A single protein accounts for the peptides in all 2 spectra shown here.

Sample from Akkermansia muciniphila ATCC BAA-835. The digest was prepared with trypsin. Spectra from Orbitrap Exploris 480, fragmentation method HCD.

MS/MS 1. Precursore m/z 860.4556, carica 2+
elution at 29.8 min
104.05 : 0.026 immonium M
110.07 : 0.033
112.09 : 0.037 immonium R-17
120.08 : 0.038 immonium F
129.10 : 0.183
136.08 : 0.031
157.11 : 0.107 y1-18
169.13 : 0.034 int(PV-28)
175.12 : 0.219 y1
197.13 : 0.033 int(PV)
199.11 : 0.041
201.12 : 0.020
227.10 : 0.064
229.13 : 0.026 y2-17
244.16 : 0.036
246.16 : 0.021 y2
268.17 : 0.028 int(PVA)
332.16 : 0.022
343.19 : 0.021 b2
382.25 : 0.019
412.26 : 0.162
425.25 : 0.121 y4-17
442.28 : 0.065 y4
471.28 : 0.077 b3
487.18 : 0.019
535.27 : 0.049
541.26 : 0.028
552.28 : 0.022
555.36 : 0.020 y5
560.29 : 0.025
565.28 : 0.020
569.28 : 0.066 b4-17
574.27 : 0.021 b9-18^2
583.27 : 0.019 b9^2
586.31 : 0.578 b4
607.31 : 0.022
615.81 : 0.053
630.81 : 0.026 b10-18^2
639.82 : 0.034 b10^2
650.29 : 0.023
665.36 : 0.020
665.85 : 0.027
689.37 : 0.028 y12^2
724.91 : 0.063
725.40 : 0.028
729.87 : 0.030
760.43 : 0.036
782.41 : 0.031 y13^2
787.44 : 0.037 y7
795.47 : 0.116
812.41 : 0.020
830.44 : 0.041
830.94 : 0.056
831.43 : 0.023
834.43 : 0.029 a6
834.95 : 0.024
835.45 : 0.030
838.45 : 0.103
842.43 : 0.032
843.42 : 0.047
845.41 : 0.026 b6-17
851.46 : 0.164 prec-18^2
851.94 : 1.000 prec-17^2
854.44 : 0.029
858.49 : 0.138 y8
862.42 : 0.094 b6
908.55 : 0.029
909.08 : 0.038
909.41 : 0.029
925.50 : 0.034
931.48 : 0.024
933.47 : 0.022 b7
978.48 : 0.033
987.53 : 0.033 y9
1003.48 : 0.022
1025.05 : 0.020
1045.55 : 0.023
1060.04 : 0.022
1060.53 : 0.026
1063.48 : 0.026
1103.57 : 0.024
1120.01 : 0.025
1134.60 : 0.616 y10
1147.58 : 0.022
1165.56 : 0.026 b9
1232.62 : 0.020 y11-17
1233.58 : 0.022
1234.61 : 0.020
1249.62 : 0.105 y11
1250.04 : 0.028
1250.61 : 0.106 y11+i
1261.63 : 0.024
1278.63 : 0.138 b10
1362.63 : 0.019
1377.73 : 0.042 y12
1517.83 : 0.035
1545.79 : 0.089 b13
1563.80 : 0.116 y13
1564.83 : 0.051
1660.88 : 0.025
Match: RWKDFEAMTLPVAR
Confidence: 99%
Not ruled out: none

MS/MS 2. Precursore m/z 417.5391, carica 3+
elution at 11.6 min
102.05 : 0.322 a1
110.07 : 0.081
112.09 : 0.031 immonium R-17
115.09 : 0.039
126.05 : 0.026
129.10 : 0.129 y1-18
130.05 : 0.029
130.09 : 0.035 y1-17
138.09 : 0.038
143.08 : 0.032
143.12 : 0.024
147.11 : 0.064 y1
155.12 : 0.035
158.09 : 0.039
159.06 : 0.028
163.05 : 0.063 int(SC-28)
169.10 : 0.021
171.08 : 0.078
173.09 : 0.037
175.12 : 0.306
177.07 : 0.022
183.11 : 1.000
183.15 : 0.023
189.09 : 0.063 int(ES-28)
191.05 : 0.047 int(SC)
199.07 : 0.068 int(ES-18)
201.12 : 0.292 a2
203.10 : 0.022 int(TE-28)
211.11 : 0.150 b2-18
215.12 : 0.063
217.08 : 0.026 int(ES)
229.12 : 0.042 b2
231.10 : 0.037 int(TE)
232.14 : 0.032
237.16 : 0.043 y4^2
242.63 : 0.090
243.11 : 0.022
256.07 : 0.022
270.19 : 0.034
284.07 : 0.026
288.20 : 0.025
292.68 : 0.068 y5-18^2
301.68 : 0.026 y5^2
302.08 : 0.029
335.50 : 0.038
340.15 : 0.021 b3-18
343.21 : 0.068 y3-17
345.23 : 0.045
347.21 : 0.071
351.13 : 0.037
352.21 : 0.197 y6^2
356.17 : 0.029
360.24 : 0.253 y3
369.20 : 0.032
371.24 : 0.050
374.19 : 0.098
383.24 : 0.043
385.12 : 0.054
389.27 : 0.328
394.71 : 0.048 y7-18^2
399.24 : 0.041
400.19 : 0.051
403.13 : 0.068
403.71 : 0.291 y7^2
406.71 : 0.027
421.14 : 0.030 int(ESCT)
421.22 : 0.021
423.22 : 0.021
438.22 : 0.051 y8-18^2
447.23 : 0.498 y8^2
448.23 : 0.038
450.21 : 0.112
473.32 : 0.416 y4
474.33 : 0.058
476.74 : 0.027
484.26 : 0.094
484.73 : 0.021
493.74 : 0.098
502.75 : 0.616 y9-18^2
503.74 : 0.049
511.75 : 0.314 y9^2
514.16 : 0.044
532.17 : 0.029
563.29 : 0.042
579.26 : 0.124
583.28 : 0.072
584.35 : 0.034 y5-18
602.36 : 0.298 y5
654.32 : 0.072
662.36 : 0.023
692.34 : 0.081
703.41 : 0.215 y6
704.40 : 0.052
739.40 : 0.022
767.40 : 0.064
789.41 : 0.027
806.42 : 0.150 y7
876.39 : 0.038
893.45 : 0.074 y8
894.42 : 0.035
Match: EVESCTELGRK
Confidence: 99%
Not ruled out: none

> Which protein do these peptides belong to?
Adenylate kinase (adk, B2UQN1).

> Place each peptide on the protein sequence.
EVESCTELGRK (42-52), RWKDFEAMTLPVAR (168-181).

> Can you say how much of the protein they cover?
They account for 25 of the protein's 216 residues (12%).